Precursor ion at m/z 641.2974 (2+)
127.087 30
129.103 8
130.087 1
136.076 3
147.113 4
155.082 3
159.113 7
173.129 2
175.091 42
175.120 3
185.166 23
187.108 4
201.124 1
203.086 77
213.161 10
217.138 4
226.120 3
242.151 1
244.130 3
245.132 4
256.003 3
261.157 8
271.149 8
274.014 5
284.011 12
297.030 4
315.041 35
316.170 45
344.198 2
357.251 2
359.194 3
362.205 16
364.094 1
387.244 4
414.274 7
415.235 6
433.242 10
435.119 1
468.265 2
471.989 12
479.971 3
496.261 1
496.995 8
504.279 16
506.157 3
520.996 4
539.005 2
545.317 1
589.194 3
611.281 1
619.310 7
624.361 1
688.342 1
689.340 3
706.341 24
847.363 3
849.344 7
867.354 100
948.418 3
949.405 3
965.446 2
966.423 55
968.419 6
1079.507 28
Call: AMLVC[+57.0215]SDAATNK at M+1 (prob. 0.65); alternatively AMLVC[+57.0215]SDAATN[+0.9840]K (prob. 0.25)
The 1 Da shift has two readings: isotope or deamidation.
Protein: Semaphorin-7A (SEMA7A, O75326) | Position in protein: 287-298 | Organism: Homo sapiens | Precursor neutral mass: 1280.580 Da (M+1 peak)
Peak labels (best match):
129.10: y1-H2O
130.09: y1-NH3
147.11: y1
175.09: a2
203.09: b2
244.13: y2-NH3
261.16: y2
316.17: b3
344.20: y3-H2O
362.21: y3
387.24: a4
415.24: b4
433.24: y4
504.28: y5
619.31: y6
706.34: y7
849.34: y8-NH3
948.42: y9-NH3
965.45: y9

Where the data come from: This sample is of Homo sapiens origin. The protease used was trypsin. How were the ions fragmented? By HCD.